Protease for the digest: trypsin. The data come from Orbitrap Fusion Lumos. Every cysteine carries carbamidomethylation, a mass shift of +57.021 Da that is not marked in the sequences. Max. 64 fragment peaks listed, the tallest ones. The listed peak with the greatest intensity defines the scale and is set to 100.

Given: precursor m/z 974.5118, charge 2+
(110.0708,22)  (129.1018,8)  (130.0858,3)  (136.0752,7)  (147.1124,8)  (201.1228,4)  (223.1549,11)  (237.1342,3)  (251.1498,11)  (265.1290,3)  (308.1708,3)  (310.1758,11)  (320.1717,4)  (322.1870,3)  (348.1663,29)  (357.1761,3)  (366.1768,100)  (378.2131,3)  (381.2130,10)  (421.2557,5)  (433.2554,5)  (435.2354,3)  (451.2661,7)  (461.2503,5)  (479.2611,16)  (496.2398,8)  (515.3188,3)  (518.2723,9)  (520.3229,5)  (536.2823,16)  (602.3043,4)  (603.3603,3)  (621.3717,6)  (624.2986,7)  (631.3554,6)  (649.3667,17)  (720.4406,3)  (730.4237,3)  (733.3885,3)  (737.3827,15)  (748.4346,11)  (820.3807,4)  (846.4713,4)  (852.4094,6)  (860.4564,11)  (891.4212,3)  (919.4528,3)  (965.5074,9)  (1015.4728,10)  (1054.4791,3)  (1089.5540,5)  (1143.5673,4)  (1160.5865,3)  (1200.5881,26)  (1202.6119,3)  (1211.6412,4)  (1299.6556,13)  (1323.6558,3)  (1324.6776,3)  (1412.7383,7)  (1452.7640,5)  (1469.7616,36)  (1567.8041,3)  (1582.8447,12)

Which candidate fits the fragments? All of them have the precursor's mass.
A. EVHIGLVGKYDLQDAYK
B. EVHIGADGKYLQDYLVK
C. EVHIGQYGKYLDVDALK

(A)
b and y ions matched in the spectrum: 22 for A, 8 for B and 8 for C.

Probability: 99%
Explained peaks:
  147.11 y(1) +K
  310.18 y(2) +Y
  381.21 y(3) +A
  496.24 y(4) +D
  624.30 y(5) +Q
  737.38 y(6) +L
  852.41 y(7) +D
  1015.47 y(8) +Y
  1143.57 y(9) +K
  1200.59 y(10) +G
  1299.66 y(11) +V
  1412.74 y(12) +L
  1469.76 y(13) +G
  1582.84 y(14) +I
  860.46 y(15)(2+) +H
  366.18 b(3) +EVH
  479.26 b(4) +I
  536.28 b(5) +G
  649.37 b(6) +L
  748.43 b(7) +V
  1211.64 b(11)
  1567.80 b(14) +LQD
  129.10 y(1)-H2O
  130.09 y(1)-NH3
  348.17 b(3)-H2O
  461.25 b(4)-H2O
  518.27 b(5)-H2O
  631.36 b(6)-H2O
  730.42 b(7)-H2O
  201.12 a(2)
  451.27 a(4)
  621.37 a(6)
  720.44 a(7)
  965.51 parent-H2O(2+)
  223.15 int HI-CO
  237.13 int VH
  251.15 int HI
  308.17 int HIG
  357.18 int DLQ
  421.26 int HIGL
  110.07 imm H
  136.08 imm Y